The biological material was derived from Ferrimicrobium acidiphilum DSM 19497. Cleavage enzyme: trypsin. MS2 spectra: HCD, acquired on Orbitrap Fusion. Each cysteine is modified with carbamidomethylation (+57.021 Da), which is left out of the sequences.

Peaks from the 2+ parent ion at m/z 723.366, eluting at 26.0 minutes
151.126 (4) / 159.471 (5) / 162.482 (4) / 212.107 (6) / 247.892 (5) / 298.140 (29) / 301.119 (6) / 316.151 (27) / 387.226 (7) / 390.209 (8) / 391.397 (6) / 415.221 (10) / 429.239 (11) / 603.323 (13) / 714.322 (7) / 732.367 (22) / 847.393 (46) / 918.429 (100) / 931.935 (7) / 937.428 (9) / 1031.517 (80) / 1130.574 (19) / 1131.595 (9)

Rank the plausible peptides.
1. VSEVLADENVGTGR [secure]

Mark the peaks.
390.21 y4
603.32 y6 +NV
732.37 y7 +E
847.39 y8 +D
918.43 y9 +A
1031.52 y10 +L
1130.57 y11 +V
316.15 b3 +VSE
415.22 b4 +V
298.14 b3-H2O
387.23 a4
429.24 internal SEVL

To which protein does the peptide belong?
DNA repair protein RecO (recO, A0A0D8FRQ6), residues 198 to 211.

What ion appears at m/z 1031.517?
At m/z 1031.517 the ion is y10, which denotes the last 10 residues (LADENVGTGR), charge 1+.

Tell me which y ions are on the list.
y4, y6, y7, y8, y9, y10 and y11.